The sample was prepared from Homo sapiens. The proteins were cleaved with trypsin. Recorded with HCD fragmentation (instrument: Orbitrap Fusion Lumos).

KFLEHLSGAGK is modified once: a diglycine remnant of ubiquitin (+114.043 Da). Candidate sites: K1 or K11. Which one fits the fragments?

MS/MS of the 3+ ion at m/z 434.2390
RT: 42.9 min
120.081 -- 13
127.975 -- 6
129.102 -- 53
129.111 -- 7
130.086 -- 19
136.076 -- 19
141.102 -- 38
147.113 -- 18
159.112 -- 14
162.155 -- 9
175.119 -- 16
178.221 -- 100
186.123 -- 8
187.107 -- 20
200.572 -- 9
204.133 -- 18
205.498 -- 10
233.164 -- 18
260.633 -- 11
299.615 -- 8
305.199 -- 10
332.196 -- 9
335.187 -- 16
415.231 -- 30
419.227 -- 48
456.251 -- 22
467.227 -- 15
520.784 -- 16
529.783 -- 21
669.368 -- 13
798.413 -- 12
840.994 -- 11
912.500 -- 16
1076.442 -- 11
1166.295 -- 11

Localization to K1 is in line with y1 at 147.113, y9^2+ at 456.251 and y10^2+ at 529.783; localization to K11 is not. With the modification at K1, the peptide reads K[GG]FLEHLSGAGK.

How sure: high, 99%
Fragment ions: y1-H2O = 129.102, y5 = 419.227, y9^2+ = 456.251, y10^2+ = 529.783, y2-NH3 = 187.107, y1-NH3 = 130.086, y1 = 147.113, y2 = 204.133, y10-H2O^2+ = 520.784, y7^2+ = 335.187, internal-EHLS = 467.227, y7 = 669.368, imm. F = 120.081, y8 = 798.413, y4 = 332.196, y2-H2O = 186.123